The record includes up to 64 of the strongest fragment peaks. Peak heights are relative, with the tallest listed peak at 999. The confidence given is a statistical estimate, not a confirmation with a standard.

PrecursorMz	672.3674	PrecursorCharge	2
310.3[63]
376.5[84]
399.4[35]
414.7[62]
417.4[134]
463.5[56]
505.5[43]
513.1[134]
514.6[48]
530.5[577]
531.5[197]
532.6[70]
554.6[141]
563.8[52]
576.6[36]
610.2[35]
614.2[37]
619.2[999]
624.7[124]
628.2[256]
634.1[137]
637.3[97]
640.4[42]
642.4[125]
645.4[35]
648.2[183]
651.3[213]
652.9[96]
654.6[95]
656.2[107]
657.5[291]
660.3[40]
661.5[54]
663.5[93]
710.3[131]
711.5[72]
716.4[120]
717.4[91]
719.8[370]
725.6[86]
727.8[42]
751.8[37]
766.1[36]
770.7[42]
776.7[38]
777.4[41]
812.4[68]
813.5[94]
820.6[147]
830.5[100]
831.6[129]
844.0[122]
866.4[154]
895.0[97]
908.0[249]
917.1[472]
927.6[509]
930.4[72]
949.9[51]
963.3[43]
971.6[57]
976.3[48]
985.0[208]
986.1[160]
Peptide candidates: {"[TMT6plex]-LAPITSDPTEA": "95%"}
Theoretical neutral mass: 1342.7183 Da; Matched intensity: 23%; Organism: Homo sapiens; Measured neutral mass: 1342.720 Da; Termini: one end was not made by the enzyme
Assigned peaks:
mz,ion
417.4,y4
619.2,y6
930.4,y9
725.6,b5
812.4,b6
927.6,b7
663.5,precursor-H2O 2+

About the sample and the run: The sample was taken from Homo sapiens. The sample: run type: fraction series; material: hiPSC-derived pancreatic endocrine cells and adult pancreatic islets (mixed in TMT pool); extract: basic pH reversed-phase peptide fraction. The sample was digested using trypsin. Instrument and fragmentation method: Orbitrap Fusion, CID. Fragment masses are of low resolution, good to about 0.5 m/z.